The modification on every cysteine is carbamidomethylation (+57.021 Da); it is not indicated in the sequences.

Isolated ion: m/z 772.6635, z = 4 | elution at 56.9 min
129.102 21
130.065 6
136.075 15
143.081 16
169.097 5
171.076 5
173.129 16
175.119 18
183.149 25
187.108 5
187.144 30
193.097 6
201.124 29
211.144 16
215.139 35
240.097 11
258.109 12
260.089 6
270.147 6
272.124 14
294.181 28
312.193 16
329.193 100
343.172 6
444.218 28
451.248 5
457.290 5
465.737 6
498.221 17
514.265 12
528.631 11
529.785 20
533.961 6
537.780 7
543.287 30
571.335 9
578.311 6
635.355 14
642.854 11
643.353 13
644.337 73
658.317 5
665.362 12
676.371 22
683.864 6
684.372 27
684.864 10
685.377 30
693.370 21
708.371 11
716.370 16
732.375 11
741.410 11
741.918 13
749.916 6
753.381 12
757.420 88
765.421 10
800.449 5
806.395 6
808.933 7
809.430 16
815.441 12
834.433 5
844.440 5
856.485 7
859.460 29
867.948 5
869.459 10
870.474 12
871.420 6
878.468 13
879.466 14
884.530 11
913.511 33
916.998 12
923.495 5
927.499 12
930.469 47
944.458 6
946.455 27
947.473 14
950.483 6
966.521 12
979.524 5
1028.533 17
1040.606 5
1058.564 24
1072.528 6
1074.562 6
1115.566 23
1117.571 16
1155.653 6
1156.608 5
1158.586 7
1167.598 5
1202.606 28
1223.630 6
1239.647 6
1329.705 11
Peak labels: 457.290 y4 | 571.335 y5 +N | 884.530 y8 +LTV | 1040.606 y10 +GV | 1155.653 y11 +D | 1329.705 y13 +SS | 665.362 y13++ | 765.421 y15++ +SL | 808.933 y16++ +S | 859.460 y17++ +T | 966.521 y19++ +TI | 716.370 b6 | 815.441 b7 +V | 930.469 b8 +D | 465.737 b8++ | 1156.608 b10 +P(ox)L | 923.495 b17++ | 129.102 y1-H2O | 1239.647 b11-H2O | 136.075 Imm-Y
Match: YRIPADVDP(ox)LTITSSLSSDGVLTVNGPRK (prob. 35%)
Observed mass: 3086.625 Da

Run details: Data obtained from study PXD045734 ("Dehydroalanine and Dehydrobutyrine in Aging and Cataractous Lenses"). Taxon: Homo sapiens. Conditions of this sample: material: lens fiber cells; extract: urea-insoluble fraction; lens region: cortex. Protein cleavage by trypsin. Instrument used: Q Exactive. Fragmentation used: HCD.